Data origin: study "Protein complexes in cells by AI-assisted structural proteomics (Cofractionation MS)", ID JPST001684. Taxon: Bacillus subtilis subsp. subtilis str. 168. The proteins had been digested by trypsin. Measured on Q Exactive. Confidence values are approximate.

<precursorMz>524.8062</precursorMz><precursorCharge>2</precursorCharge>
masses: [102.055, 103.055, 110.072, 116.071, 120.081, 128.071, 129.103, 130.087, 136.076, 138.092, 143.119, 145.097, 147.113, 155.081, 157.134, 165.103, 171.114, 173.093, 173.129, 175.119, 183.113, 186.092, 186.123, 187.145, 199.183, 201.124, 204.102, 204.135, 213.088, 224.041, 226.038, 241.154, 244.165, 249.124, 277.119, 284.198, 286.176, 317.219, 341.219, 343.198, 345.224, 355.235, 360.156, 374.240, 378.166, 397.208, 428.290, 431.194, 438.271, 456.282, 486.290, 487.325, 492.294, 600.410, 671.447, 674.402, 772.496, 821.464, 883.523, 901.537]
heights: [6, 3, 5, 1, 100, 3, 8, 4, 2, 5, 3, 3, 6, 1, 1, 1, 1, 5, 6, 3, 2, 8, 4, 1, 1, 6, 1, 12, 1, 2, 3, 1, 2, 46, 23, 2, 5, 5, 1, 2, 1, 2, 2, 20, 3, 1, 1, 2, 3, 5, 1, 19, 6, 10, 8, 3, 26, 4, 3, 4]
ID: FETAILGLGK [almost certain]
Formula: C49H81N11O14 | Calculated mass: 1047.5964 Da | Precursor mass error: +1.3 ppm | Matched intensity: 80%
Identified fragments: immonium E (102.055), immonium F (120.081), y1-H2O (129.103), y1-NH3 (130.087), int. LG-CO (143.119), int. TA-CO (145.097), y1 (147.113), int. TA-H2O (155.081), int. LG (171.114), int. TA (173.093), y2-H2O (186.123), y2 (204.135), y5 2+ (244.165), a2 (249.124), b2 (277.119), int. ILG (284.198), int. TAI (286.176), y3 (317.219), int. LGLG (341.219), int. AILG (355.235), b3-H2O (360.156), y4 (374.240), b3 (378.166), b4-H2O (431.194), y5 (487.325), y6 (600.410), y7 (671.447), y8 (772.496), y9-H2O (883.523), y9 (901.537)